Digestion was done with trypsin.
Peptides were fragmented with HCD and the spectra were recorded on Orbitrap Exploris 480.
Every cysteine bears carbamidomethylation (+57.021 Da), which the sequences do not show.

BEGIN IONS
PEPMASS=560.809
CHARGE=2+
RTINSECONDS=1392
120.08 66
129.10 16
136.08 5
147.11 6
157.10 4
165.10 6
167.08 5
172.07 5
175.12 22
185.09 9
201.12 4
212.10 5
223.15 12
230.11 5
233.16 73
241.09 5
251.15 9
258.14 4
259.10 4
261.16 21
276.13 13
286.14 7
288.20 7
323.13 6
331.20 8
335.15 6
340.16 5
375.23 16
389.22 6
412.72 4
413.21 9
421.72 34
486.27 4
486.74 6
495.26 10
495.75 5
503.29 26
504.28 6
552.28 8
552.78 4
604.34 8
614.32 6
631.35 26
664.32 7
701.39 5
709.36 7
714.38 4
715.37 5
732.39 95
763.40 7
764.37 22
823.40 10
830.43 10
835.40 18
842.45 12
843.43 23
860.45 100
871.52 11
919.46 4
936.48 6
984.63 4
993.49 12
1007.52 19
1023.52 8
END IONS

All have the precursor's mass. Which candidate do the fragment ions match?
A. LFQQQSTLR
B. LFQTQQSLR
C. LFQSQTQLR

Choose B, LFQTQQSLR.

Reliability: 99%
Peak annotations:
mz,ion
120.08,imm. F
175.12,y1
201.12,int. SL
212.10,int. QT-H2O
230.11,int. QT
233.16,a2
261.16,b2
276.13,int. FQ
288.20,y2
375.23,y3
389.22,b3
421.72,y7-H2O++
486.27,y4-NH3
495.26,y8-H2O++
495.75,y8-NH3++
503.29,y4
614.32,y5-NH3
631.35,y5
714.38,y6-H2O
715.37,y6-NH3
732.39,y6
842.45,y7-H2O
843.43,y7-NH3
860.45,y7
1007.52,y8